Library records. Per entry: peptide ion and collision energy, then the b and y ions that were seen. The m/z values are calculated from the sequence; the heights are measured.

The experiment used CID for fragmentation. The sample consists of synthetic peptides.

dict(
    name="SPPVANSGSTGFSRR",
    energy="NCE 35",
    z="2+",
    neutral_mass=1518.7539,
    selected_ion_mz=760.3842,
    MZ=np.array([282.145,381.213,405.714,418.252,434.225,452.250,477.741,534.763,565.320,566.293,570.281,619.815,622.342,653.325,668.342,673.328,710.347,716.868,723.390,797.379,810.422,867.443,954.475,955.448,1068.518,1139.555,1189.548,1238.624,1335.676,1345.650]),
    I=np.array([12,15,5,2,7,15,7,5,5,12,32,7,7,15,100,15,12,95,20,5,5,7,20,5,10,7,2,10,10,37]),
    assignment=["b3","b4","y7^2+","y3","y8^2+","b5","y9^2+","y10^2+","y4","b6","y11^2+","y12^2+","y5","b7","y13^2+","b14^2+","b8","y14^2+","y6","b9","y7","y8","y9","b11","y10","y11","b13","y12","y13","b14"]
)

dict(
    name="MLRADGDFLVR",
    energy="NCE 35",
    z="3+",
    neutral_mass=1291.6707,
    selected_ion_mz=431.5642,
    MZ=np.array([175.119,194.139,201.120,245.132,267.674,274.187,294.152,322.663,325.187,353.698,380.176,387.271,401.233,411.211,453.711,472.270,510.253,524.780,534.340,559.787,581.322,587.297,644.318,649.367,706.388,759.345,906.414]),
    I=np.array([8,5,1,7,30,88,8,5,2,2,41,96,4,4,25,2,18,61,42,3,100,7,7,3,4,34,15]),
    assignment=["y1","y3^2+","b3^2+","b2","y4^2+","y2","b5^2+","b6^2+","y5^2+","y6^2+","b7^2+","y3","b3","y7^2+","b8^2+","b4","b9^2+","y9^2+","y4","b10^2+","y10^2+","b5","b6","y5","y6","b7","b8"]
)

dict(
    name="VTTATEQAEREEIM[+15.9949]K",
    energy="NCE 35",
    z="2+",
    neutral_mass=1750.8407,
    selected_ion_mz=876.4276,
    MZ=np.array([294.148,673.315,729.857,776.370,802.394,803.375,821.419,826.893,950.461,1021.498,1087.538,1149.557,1216.580,1345.623,1379.647,1458.707,1605.742]),
    I=np.array([22,22,22,33,11,11,33,22,11,22,22,22,33,89,11,100,22]),
    assignment=["y2","b12^2+","b13^2+","y13^2+","b8","b14^2+","y6","y14^2+","y7","y8","b10","y9","b11","b12","y11","b13","b14"]
)

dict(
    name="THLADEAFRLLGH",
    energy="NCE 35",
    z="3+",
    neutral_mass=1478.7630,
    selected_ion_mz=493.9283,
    MZ=np.array([156.077,213.098,239.114,326.182,334.156,352.198,371.722,407.240,423.235,439.266,443.209,471.761,521.259,529.275,538.262,564.793,577.801,595.367,621.336,634.343,662.854,667.305,689.865,742.436,813.473]),
    I=np.array([5,8,38,2,3,16,2,10,5,3,3,100,6,10,8,52,9,3,95,8,19,3,2,3,3]),
    assignment=["y1","y2","b2","y3","b6^2+","b3","y6^2+","y7^2+","b4","y4","b8^2+","y8^2+","b9^2+","y9^2+","b5","y10^2+","b10^2+","y5","y11^2+","b11^2+","b12^2+","b6","y12^2+","y6","y7"]
)

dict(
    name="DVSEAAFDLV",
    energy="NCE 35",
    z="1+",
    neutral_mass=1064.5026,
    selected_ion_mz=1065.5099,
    MZ=np.array([564.303,573.251,635.340,720.320,764.383,835.347,851.415,948.431]),
    I=np.array([2,7,2,12,2,23,5,100]),
    assignment=["y5","b6","y6","b7","y7","b8","y8","b9"]
)

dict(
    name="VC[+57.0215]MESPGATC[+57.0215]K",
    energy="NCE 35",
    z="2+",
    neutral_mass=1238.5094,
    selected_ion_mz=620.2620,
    MZ=np.array([260.106,307.143,391.147,408.191,479.228,490.712,520.189,536.250,570.728,607.221,633.302,704.274,720.334,761.296,832.333,849.377,933.380,980.418,1093.411,1140.448]),
    I=np.array([29,4,11,9,2,2,18,3,33,9,43,1,42,1,9,40,6,100,3,1]),
    assignment=["b2","y2","b3","y3","y4","y9^2+","b4","y5","y10^2+","b5","y6","b6","y7","b7","b8","y8","b9","y9","b10","y10"]
)

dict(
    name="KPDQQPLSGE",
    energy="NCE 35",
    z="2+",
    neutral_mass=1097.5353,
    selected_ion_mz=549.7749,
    MZ=np.array([205.082,226.155,292.114,341.182,347.680,404.222,405.198,447.738,469.241,476.248,502.251,597.299,630.309,694.352,758.368,807.436,873.395,894.468,951.489]),
    I=np.array([19,6,31,6,2,2,2,12,15,11,100,83,10,3,6,81,7,55,12]),
    assignment=["y2","b2","y3","b3","b6^2+","b7^2+","y4","b8^2+","b4","b9^2+","y5","b5","y6","b6","y7","b7","y8","b8","b9"]
)

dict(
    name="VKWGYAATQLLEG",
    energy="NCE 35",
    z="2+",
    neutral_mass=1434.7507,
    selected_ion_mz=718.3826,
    MZ=np.array([205.082,228.171,318.166,414.250,431.250,439.232,471.271,503.261,559.309,616.345,634.335,660.356,668.848,680.867,705.372,731.393,776.409,802.430,877.457,965.494,1005.515,1022.515,1118.599,1208.595,1231.683]),
    I=np.array([2,9,13,12,10,2,6,3,22,32,40,64,25,99,31,4,62,20,28,12,39,8,65,59,100]),
    assignment=["y2","b2","y3","b3","y4","b8^2+","b4","b9^2+","y5","b11^2+","b5","y6","y12^2+","b12^2+","b6","y7","b7","y8","b8","y9","b9","y10","b10","y11","b11"]
)